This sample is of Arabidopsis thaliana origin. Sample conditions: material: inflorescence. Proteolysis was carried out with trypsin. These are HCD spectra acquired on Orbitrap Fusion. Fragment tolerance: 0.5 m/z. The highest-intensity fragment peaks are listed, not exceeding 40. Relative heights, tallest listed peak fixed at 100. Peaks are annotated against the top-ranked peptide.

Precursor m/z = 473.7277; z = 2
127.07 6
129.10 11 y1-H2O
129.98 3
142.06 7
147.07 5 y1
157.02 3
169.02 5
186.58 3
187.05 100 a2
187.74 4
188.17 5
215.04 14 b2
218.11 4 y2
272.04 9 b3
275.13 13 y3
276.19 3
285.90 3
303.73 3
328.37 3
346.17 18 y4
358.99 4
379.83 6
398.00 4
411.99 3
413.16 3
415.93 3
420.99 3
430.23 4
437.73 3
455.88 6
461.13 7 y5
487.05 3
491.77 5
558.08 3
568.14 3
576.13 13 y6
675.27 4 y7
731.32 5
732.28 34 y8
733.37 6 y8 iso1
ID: DVGVDN(+0.98)AGAK
Match confidence: secure, 99%
Mods: deamidation on N6; Precursor mass error: +0.5 ppm; Intensity explained: 70%; Backbone bonds with an ion: 8 of 9; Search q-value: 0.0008; From protein: Maltose/maltodextrin-binding periplasmic protein (malE, P0AEX9); Species: Escherichia coli